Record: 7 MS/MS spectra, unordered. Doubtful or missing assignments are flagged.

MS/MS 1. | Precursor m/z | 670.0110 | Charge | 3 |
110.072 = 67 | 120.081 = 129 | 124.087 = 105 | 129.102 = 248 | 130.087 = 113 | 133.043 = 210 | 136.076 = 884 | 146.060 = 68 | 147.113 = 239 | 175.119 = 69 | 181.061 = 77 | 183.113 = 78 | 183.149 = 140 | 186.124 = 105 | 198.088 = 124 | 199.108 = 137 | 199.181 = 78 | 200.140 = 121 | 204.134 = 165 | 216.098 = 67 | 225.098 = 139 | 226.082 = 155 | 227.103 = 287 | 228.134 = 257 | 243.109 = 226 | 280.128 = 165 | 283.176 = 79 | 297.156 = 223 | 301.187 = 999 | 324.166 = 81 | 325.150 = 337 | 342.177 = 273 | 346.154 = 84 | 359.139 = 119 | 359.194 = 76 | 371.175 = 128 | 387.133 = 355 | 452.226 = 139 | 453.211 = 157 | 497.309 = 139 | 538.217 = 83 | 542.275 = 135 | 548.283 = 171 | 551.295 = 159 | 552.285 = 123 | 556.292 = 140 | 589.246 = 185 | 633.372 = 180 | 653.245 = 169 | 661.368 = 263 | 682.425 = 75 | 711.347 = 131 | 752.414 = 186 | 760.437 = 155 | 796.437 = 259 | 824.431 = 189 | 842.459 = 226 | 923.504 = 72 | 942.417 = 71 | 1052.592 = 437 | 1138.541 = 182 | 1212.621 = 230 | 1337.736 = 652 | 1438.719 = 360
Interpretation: QNVQVPEC[Carbamidomethyl]PLC[Carbamidomethyl]GKPVPGK as its M+1 isotope
Reliability: 99%
Monoisotopic mass: 2006.0078 Da
Neutral mass: 2007.011 Da (M+1 peak)
Fragment matches: {"y1": 147.113, "y2": 204.134, "y3": 301.187, "y5": 497.309, "y7": 682.425, "y8": 842.459, "y10": 1052.592, "y11": 1212.621, "y13": 1438.719, "b2": 243.109, "b3": 342.177, "y1-H2O": 129.102, "y1-NH3": 130.087, "y2-H2O": 186.124, "y3-H2O": 283.176, "y13-NH3^2": 711.347, "b2-H2O": 225.098, "b2-NH3": 226.082, "b3-H2O": 324.166, "b3-NH3": 325.150, "b4-H2O": 452.226, "b4-NH3": 453.211, "b5-H2O": 551.295, "internal-PE-CO": 199.108, "internal-VQ-CO": 200.140, "internal-PE": 227.103, "internal-VQ": 228.134, "internal-C[Carbamidomethyl]GK": 346.154, "internal-C[Carbamidomethyl]PL": 371.175, "internal-PEC[Carbamidomethyl]": 387.133, "internal-PLC[Carbamidomethyl]GK": 556.292, "imm C(cam)": 133.043}

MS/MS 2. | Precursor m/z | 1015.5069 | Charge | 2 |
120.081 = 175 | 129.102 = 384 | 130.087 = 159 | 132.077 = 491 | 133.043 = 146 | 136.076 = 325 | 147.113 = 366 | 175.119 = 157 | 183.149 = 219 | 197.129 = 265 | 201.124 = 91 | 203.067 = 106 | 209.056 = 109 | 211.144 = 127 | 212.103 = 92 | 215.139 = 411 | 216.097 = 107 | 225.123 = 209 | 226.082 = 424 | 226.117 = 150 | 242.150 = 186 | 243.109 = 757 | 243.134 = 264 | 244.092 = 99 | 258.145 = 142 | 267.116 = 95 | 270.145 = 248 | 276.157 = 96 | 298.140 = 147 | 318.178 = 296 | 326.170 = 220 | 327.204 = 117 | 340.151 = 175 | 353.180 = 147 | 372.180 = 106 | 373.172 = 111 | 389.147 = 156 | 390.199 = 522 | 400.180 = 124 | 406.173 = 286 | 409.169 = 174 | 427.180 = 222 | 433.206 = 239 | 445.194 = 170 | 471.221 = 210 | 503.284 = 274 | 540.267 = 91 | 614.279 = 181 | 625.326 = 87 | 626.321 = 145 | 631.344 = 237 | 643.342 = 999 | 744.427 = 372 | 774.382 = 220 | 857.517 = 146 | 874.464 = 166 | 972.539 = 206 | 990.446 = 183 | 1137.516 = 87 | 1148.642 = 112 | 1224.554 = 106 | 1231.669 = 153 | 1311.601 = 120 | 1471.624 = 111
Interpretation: NQYNTLM[Oxidation]YQILQLNEK as its M+1 isotope
Reliability: 98%
Monoisotopic mass: 2027.9986 Da
Neutral mass: 2028.999 Da (M+1 peak)
Fragment matches: {"y1": 147.113, "y2": 276.157, "y3": 390.199, "y4": 503.284, "y5": 631.344, "y6": 744.427, "y7": 857.517, "y9": 1148.642, "b2": 243.109, "b3": 406.173, "y1-H2O": 129.102, "y1-NH3": 130.087, "y2-H2O": 258.145, "y3-NH3": 373.172, "y10-CH4SO": 1231.669, "b2-NH3": 226.082, "b3-NH3": 389.147, "imm Y": 136.076}

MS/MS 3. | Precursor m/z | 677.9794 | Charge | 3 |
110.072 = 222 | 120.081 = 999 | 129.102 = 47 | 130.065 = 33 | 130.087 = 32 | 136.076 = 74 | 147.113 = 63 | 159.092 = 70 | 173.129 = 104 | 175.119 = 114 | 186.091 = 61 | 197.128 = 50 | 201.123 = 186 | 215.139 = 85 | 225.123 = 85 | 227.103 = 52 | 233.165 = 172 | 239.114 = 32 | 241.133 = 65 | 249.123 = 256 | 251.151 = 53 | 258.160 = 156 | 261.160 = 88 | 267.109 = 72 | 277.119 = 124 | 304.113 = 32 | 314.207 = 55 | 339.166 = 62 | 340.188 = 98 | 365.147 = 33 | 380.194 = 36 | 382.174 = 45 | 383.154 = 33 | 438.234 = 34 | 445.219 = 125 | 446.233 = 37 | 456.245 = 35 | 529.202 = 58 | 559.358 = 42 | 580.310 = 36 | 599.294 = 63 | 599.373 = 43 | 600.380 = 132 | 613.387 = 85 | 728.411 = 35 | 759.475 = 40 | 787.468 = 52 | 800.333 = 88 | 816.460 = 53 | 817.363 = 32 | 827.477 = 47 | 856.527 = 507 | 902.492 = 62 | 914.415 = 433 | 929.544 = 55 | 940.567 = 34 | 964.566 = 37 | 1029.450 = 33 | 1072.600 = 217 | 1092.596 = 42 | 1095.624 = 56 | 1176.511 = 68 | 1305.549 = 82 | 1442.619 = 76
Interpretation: FESIIHEFDPW[Dioxidation]FNYR
Reliability: 90%
Monoisotopic mass: 2030.9163 Da
Neutral mass: 2030.916 Da
Fragment matches: {"y1": 175.119, "y4": 599.294, "y5": 817.363, "y6": 914.415, "y7": 1029.450, "y8": 1176.511, "y9": 1305.549, "y10": 1442.619, "b2": 277.119, "y5-NH3": 800.333, "a2": 249.123, "internal-SI-CO": 173.129, "internal-SI": 201.123, "internal-HE-CO": 239.114, "internal-IH": 251.151, "internal-HE": 267.109, "internal-SII": 314.207, "internal-IHE": 380.194, "internal-HEFD": 529.202, "imm H": 110.072, "imm F": 120.081, "imm Y": 136.076, "imm W": 159.092}

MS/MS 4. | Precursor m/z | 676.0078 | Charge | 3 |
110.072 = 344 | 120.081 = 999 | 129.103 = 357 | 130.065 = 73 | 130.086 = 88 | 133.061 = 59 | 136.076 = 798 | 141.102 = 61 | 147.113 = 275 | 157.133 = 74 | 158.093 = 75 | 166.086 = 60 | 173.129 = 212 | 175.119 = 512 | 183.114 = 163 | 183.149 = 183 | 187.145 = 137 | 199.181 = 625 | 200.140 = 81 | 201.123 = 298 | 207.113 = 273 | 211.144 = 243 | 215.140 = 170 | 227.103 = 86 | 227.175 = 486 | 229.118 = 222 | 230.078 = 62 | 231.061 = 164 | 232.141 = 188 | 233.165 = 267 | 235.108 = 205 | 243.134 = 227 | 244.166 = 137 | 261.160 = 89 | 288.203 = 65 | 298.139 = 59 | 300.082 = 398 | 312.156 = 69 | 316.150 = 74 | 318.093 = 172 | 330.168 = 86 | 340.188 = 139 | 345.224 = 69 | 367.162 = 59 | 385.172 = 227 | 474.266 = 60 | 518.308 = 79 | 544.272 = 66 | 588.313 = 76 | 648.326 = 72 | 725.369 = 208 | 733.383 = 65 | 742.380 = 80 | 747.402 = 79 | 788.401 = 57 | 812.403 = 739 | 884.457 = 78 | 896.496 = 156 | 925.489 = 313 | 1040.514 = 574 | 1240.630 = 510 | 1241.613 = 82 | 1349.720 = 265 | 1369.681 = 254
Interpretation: DN[Deamidated]SILLESLDLSHNEIGR
Reliability: 65%
Could also be: DN[Deamidated]SLLLESLDLSHNEIGR [35%]
The I/L forms fit the peaks equally well.
Neutral mass: 2025.002 Da
Fragment matches, assuming the first: {"y1": 175.119, "y2": 232.141, "y3": 345.224, "y4": 474.266, "y5": 588.313, "y6": 725.369, "y7": 812.403, "y8": 925.489, "y9": 1040.514, "y11": 1240.630, "y12": 1369.681, "b2": 231.061, "b3": 318.093, "y1-NH3": 158.093, "b3-H2O": 300.082, "internal-N[Deamidated]SI-H2O": 298.139, "internal-LES-H2O": 312.156, "internal-N[Deamidated]SI": 316.150, "internal-LES": 330.168, "imm H": 110.072}

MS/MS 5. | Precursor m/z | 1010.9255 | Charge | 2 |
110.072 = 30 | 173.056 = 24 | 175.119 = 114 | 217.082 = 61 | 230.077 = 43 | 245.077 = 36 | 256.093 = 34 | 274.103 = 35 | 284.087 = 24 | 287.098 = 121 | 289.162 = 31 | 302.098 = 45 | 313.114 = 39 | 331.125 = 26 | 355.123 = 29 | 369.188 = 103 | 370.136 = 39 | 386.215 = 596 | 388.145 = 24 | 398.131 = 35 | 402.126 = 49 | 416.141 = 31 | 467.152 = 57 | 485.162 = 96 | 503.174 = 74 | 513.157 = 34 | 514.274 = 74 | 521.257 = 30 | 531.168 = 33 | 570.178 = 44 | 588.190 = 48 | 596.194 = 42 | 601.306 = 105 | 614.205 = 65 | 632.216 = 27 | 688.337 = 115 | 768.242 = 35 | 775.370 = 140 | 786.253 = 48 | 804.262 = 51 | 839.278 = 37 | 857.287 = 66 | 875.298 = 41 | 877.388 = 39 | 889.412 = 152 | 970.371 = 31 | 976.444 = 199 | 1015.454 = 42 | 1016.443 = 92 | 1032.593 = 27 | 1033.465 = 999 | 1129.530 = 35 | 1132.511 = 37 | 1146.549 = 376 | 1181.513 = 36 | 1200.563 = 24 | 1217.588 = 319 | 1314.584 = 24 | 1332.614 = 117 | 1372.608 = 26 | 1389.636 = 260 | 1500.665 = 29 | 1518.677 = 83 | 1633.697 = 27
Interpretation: TN[Deamidated]GGGDEGDALGSNSSSQPNR
Reliability: 98%
Monoisotopic mass: 2019.8366 Da
Protein: Caspase-1 (P89116)
Neutral mass: 2019.836 Da
Fragment matches: {"y1": 175.119, "y2": 289.162, "y3": 386.215, "y4": 514.274, "y5": 601.306, "y6": 688.337, "y7": 775.370, "y8": 889.412, "y9": 976.444, "y10": 1033.465, "y11": 1146.549, "y12": 1217.588, "y13": 1332.614, "y14": 1389.636, "y15": 1518.677, "y16": 1633.697, "b2": 217.082, "b3": 274.103, "b4": 331.125, "b5": 388.145, "b6": 503.174, "b7": 632.216, "b9": 804.262, "b10": 875.298, "y3-NH3": 369.188, "y10-H2O": 1015.454, "y10-NH3": 1016.443, "y11-NH3": 1129.530, "y12-NH3": 1200.563, "y14-NH3": 1372.608, "y15-H2O": 1500.665, "b3-H2O": 256.093, "b4-H2O": 313.114, "b5-H2O": 370.136, "b6-H2O": 485.162, "b7-H2O": 614.205, "b9-H2O": 786.253, "b10-H2O": 857.287, "b11-H2O": 970.371, "internal-N[Deamidated]G": 173.056, "internal-N[Deamidated]GG": 230.077, "internal-DE": 245.077, "internal-GDE-H2O": 284.087, "internal-N[Deamidated]GGG": 287.098, "internal-GDE": 302.098}

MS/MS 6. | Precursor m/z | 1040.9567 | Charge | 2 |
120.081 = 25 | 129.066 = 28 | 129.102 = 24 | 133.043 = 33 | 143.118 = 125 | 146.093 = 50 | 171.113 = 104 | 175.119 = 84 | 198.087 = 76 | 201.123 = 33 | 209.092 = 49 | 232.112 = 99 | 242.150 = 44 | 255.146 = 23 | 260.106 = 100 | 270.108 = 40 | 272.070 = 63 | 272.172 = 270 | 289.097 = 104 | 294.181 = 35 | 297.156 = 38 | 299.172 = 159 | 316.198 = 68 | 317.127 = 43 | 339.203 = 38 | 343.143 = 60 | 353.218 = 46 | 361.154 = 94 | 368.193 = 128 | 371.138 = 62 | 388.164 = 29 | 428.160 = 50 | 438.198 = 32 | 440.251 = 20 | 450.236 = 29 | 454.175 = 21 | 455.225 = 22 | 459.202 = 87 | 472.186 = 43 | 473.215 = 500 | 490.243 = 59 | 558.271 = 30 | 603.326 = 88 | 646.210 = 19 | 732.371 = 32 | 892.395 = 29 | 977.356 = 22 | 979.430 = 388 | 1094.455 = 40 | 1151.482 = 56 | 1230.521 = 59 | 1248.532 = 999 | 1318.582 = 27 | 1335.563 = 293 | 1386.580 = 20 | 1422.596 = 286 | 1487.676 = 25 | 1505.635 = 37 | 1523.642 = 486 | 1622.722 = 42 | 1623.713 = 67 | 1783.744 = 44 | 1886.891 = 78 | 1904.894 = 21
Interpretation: GLQC[Carbamidomethyl]VTSSPGDSC[Carbamidomethyl]ELW[Dioxidation]PR
Reliability: 90%
Monoisotopic mass: 2079.8990 Da
Protein: Probable aminopeptidase NPEPL1 isoform X1 (LOC118277556, A0A9R0DR62)
Neutral mass: 2079.899 Da
Fragment matches: {"y1": 175.119, "y2": 272.172, "y3": 490.243, "y4": 603.326, "y5": 732.371, "y6": 892.395, "y7": 979.430, "y8": 1094.455, "y9": 1151.482, "y10": 1248.532, "y11": 1335.563, "y12": 1422.596, "y13": 1523.642, "y14": 1622.722, "b2": 171.113, "b3": 299.172, "b4": 459.202, "b5": 558.271, "y2-NH3": 255.146, "y3-NH3": 473.215, "y10-H2O": 1230.521, "y13-H2O": 1505.635, "a2": 143.118, "internal-VT": 201.123, "internal-C[Carbamidomethyl]V-CO": 232.112, "internal-LQ": 242.150, "internal-C[Carbamidomethyl]V": 260.106, "internal-PGD": 270.108, "internal-QC[Carbamidomethyl]": 289.097, "internal-C[Carbamidomethyl]VT-H2O": 343.143, "internal-C[Carbamidomethyl]VT": 361.154, "internal-QC[Carbamidomethyl]V": 388.164, "internal-PGDSC[Carbamidomethyl]E": 646.210, "imm C(cam)": 133.043, "y14+i": 1623.713}

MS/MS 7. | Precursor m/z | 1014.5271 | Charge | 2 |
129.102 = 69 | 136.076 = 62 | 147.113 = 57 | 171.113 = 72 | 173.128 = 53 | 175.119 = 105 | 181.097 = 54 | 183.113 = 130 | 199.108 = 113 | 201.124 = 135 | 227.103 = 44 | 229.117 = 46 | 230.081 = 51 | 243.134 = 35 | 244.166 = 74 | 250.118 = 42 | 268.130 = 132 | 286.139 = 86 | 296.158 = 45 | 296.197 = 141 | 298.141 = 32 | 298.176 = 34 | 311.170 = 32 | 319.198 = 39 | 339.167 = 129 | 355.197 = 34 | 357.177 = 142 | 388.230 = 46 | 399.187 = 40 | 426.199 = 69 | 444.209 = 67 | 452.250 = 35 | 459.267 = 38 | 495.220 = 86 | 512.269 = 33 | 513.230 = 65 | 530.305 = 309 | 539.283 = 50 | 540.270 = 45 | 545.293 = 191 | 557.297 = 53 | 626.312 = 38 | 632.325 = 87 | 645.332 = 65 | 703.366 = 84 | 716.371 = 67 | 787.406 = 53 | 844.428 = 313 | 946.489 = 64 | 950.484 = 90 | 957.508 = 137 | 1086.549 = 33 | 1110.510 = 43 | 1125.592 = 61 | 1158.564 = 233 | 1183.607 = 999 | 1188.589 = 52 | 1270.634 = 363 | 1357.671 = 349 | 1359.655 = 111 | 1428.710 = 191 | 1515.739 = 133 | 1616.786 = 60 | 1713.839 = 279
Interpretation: VTLPTSASSPELGAADAAAAAR as its M+1 isotope
Reliability: 99%
Monoisotopic mass: 2026.0331 Da
Neutral mass: 2027.040 Da (M+1 peak)
Fragment matches: {"y1": 175.119, "y4": 388.230, "y5": 459.267, "y6": 530.305, "y7": 645.332, "y8": 716.371, "y9": 787.406, "y11": 957.508, "y12": 1086.549, "y14": 1270.634, "y15": 1357.671, "y16": 1428.710, "y17": 1515.739, "y18": 1616.786, "y19": 1713.839, "b2": 201.124, "b12": 1183.607, "b2-H2O": 183.113, "b3-H2O": 296.197, "a2": 173.128, "internal-LG": 171.113, "internal-PT-H2O": 181.097, "internal-PT": 199.108, "internal-PE": 227.103, "internal-EL": 243.134, "internal-PTS-H2O": 268.130, "internal-PTS": 286.139, "internal-PTSA": 357.177, "internal-PTSAS": 444.209, "internal-PELGAA": 539.283}

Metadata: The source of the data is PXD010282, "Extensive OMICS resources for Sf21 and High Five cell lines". Species listed for the study: Spodoptera frugiperda and Trichoplusia ni. The peptides result from digestion with trypsin. Peaks come from MaxQuant's processed lists, in which most multiply charged fragments are given as 1+.